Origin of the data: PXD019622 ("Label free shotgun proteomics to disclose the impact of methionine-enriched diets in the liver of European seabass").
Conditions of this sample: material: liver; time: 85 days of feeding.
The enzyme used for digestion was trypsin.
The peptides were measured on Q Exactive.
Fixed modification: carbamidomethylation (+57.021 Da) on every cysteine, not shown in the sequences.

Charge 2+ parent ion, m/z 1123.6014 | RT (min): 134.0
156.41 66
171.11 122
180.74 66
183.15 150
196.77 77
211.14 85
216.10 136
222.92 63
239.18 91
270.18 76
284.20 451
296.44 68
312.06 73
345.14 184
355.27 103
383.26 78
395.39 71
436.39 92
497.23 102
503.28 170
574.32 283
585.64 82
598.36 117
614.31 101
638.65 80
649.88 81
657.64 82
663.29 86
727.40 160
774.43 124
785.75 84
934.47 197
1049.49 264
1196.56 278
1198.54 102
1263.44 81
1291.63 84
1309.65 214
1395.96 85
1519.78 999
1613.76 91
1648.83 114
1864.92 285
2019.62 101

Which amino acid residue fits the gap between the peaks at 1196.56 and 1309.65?
Delta = 113.09; match: leucine or isoleucine (L/I) (residue mass 113.08).

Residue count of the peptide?
It has 20 residues.

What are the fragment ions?
1519.78 is y13 | 284.20 is b3 | 574.32 is y5 | 1196.56 is y10 | 1049.49 is y9 | 1309.65 is y11 | 934.47 is y8 | 345.14 is internal-SQE | 503.28 is y4 | 727.40 is b7 | 183.15 is internal-PI-CO | 216.10 is internal-SQ | 774.43 is y7 | 171.11 is b2 | 598.36 is b6 | 1648.83 is y14 | 355.27 is a4 | 211.14 is internal-PI | 1291.63 is y11-H2O | 383.26 is b4 | 270.18 is internal-GIV

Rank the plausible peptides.
IGIVSQEPILFDCSIAENIK, 90%

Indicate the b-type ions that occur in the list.
b2, b3, b4, b6 and b7.